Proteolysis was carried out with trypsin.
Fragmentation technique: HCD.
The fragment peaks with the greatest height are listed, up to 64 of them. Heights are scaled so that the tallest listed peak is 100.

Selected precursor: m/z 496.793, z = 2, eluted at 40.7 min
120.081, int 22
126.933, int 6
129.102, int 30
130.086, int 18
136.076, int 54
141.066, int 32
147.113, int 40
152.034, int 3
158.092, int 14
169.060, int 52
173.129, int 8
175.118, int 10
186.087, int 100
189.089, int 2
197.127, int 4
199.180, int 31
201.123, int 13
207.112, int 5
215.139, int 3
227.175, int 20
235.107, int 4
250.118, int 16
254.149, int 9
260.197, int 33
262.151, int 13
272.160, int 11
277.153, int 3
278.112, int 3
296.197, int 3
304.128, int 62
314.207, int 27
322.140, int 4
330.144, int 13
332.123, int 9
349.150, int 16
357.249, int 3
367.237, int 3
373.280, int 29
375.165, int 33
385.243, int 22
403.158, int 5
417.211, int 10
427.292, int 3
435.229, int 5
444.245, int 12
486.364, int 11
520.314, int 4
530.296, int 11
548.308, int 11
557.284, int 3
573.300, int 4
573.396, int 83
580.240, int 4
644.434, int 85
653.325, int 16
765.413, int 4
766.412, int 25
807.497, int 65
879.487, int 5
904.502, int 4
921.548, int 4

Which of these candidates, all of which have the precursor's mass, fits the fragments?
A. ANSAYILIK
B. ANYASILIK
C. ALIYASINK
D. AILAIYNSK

B (ANYASILIK). Matched b and y ions by option: 7 for A, 10 for B, 2 for C and 2 for D.

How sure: 0.99
What each peak is: y(1)-18 129.102 | y(1)-17 130.086 | immonium Y 136.076 | y(1) 147.113 | a(2) 158.092 | b(2)-17 169.060 | int(SI-28) 173.129 | b(2) 186.087 | int(IL-28) 199.180 | int(SI) 201.123 | int(YA-28) 207.112 | int(IL) 227.175 | int(YA) 235.107 | int(NY-28) 250.118 | int(ASI-18) 254.149 | y(2) 260.197 | int(ASI) 272.160 | int(NY) 278.112 | int(YAS-18) 304.128 | y(6)-17^2 314.207 | int(YAS) 322.140 | b(3)-17 332.123 | b(3) 349.150 | y(3) 373.280 | int(ASIL) 385.243 | b(4)-17 403.158 | int(SILI) 427.292 | y(4) 486.364 | y(5) 573.396 | y(6) 644.434 | y(7) 807.497 | y(8) 921.548